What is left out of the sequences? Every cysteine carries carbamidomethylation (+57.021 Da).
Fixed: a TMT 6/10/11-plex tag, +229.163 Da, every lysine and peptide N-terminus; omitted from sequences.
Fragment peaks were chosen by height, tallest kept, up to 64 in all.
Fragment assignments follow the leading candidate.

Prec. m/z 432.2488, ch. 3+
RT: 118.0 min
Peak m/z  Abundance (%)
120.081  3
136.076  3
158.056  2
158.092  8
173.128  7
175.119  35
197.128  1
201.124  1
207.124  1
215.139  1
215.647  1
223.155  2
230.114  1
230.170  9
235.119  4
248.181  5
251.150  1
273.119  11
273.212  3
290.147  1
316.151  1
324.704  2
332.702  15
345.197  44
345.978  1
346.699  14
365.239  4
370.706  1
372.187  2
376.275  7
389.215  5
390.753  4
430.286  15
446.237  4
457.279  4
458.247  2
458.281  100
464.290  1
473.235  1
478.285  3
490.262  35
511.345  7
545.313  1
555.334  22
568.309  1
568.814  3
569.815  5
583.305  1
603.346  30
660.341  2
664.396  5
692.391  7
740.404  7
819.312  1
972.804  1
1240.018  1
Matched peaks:
b2: 458.281
b1: 345.197
y1: 175.119
y4: 490.262
y5: 603.346
b3: 555.334
a2: 430.286
b4++: 346.699
y2-NH3: 273.119
whole tag: 230.170
y1-NH3: 158.092
b4: 692.391
y6: 740.404
internal TV-CO: 173.128
y3: 389.215
a4: 664.396
internal PH: 235.119
y3-NH3: 372.187
internal HI-CO: 223.155
y6++: 370.706
internal IT: 215.139
y2: 290.147
internal TV: 201.124
internal HI: 251.150
internal IT-H2O: 197.128
internal PH-CO: 207.124
internal TVD: 316.151
y4-NH3: 473.235
Potential peptides:
1) DLPHITVDR | almost certain
Mods: only the fixed ones | Chemical formula: C54[13C]4H96N15[15N]O17 | Intensity explained: 81% | Bonds covered: 8 of 8 | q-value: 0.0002 | Protein match: Matrilysin (MMP7, P09237) | Location: 119-127 | Taxon: Homo sapiens | Precursor neutral mass: 1293.725 Da | Order not fixed by the main ion series: none

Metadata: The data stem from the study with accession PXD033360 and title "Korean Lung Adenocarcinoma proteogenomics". Sample source (organism): Homo sapiens. The sample: material: lung tissue; clinical group: never-smoker lung adenocarcinoma without EGFR or ALK alteration; extract: tryptic peptides, high-pH reversed-phase fraction, global proteome; fraction: 9. Enzyme used for proteolysis: trypsin. Instrument: Q Exactive, HCD.